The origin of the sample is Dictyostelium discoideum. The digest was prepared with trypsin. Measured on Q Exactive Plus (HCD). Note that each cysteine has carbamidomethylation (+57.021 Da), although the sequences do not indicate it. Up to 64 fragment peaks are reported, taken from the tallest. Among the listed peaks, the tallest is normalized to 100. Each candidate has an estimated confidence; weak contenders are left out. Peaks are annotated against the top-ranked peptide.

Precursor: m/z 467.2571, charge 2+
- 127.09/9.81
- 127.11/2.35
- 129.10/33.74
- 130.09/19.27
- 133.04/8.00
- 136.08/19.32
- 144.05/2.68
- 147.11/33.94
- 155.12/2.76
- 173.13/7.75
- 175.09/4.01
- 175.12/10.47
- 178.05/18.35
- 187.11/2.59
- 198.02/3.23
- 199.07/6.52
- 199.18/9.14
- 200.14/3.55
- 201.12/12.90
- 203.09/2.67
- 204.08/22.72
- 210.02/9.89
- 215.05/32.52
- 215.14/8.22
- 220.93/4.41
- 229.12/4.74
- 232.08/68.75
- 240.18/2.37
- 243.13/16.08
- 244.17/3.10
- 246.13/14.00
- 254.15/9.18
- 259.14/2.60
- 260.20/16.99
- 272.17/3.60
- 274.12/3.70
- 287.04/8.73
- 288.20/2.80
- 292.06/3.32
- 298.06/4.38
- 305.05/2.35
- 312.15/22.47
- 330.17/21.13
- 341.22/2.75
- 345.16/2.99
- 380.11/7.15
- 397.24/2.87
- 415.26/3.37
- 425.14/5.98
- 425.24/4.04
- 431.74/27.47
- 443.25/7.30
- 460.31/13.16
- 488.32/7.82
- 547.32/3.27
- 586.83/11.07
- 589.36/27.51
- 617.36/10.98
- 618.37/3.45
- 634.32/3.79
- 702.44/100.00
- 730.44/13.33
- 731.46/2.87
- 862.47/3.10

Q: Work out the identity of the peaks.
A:
  129.10 y(1)-H2O
  130.09 y(1)-NH3
  133.04 immonium C(cam)
  147.11 y(1)
  173.13 SL-CO internal
  201.12 SL internal
  204.08 a(2)
  215.14 LE-CO internal
  232.08 b(2)
  243.13 LE internal
  246.13 CL-CO internal
  260.20 y(2)
  274.12 CL internal
  312.15 LES-H2O internal
  330.17 LES internal
  345.16 b(3)
  431.74 y(7)²⁺
  443.25 LESL internal
  460.31 y(4)
  589.36 y(5)
  702.44 y(6)
  862.47 y(7)

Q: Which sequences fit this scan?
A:
1. ACLESLIK (99%)

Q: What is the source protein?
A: Uridine phosphorylase (udpB, Q54UM3), residues 278 to 285.

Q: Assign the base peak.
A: m/z 702.44 is labelled y(6), which refers to the last 6 residues (LESLIK), charge 1+.

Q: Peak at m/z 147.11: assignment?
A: The ion at m/z 147.11 is y(1), corresponding to the last residue (K), charge 1+.